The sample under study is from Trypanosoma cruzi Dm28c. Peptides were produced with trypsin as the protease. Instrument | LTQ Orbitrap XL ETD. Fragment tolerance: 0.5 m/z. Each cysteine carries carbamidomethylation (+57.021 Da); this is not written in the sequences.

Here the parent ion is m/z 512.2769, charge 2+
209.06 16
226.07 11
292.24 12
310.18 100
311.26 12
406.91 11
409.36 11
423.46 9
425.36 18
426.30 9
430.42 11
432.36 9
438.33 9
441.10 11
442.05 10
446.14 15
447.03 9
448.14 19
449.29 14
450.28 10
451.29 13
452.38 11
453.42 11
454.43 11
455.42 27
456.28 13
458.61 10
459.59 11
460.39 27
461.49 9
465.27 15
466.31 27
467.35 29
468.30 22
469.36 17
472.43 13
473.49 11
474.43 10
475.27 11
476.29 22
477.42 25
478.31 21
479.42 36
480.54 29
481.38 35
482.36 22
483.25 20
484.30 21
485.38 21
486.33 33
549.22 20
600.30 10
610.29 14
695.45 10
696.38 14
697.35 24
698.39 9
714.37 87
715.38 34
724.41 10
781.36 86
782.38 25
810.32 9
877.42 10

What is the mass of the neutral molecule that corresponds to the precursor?
Multiplying (m/z − 1.00728) by 2 gives a neutral mass of 1022.539 Da.

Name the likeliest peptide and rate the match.
NKGSVIDYK
Probability correct: 99%
Alternative assignments: n/a

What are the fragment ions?
y2	310.18
b7	714.37
y7	781.36
b7 13C	715.38
b5	486.33
y8^2+	455.42
y7 13C	782.38
b7-17	697.35
y3	425.36
b7-18	696.38
b2-17	226.07
y6	724.41
b8	877.42
b7-17 13C	698.39

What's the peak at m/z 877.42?
What appears at m/z 877.42 is b8, namely the first 8 residues (NKGSVIDY), charge 1+.

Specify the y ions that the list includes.
y2, y3, y6, y7 and y8.

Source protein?
Regulatory subunit of protein kinase a-like protein (TCDM_02777, V5DLV2), residues 72 to 80.